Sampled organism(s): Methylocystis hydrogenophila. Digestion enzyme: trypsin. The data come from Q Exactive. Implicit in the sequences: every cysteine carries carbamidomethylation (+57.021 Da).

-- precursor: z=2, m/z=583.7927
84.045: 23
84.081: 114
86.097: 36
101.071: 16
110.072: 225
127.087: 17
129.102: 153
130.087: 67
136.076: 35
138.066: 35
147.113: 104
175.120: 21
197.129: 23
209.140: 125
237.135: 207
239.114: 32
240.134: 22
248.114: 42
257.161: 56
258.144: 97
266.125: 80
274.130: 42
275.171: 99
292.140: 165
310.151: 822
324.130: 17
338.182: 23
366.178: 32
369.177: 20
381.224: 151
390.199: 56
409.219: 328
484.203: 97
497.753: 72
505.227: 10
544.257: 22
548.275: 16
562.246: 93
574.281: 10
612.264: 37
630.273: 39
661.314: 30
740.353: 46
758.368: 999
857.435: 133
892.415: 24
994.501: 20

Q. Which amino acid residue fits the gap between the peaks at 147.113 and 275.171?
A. Gap of 128.058 observed, consistent with residue mass 128.059 for glutamine (Q).

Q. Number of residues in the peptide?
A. Residues: 11.

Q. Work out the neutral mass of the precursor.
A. Multiplying (m/z − 1.00728) by 2 gives a neutral mass of 1165.571 Da.

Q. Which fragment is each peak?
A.
y(1) +K: 147.113
y(2) +Q: 275.171
y(3) +D: 390.199
y(4) +D: 505.227
y(5) +G: 562.246
y(6) +V: 661.314
y(7) +P: 758.368
y(8) +V: 857.435
y(9) +H: 994.501
y(9)(2+): 497.753
y(10)(2+) +T: 548.275
b(3) +ATH: 310.151
b(4) +V: 409.219
b(9): 892.415
y(1)-H2O: 129.102
y(1)-NH3: 130.087
y(2)-H2O: 257.161
y(2)-NH3: 258.144
y(7)-H2O: 740.353
b(3)-H2O: 292.140
a(4): 381.224
int. VP: 197.129
int. HV-CO: 209.140
int. HV: 237.135
int. TH: 239.114
int. THV: 338.182
int. PVGD: 369.177
int. PVGDD: 484.203
int. PVGDDQ: 612.264
imm Q-NH3: 84.045
imm K-NH3: 84.081
imm Q: 101.071
imm H: 110.072

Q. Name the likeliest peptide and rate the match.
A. ATHVPVGDDQK [0.99]

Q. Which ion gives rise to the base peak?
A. At m/z 758.368: y(7), corresponding to the last 7 residues (PVGDDQK), charge 1+.

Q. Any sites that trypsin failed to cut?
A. None were missed.

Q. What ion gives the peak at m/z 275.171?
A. m/z 275.171 is identified as y(2), representing the last 2 residues (QK), charge 1+.

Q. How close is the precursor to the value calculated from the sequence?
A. The mass error is -1.6 ppm, as the calculated m/z is 583.7937.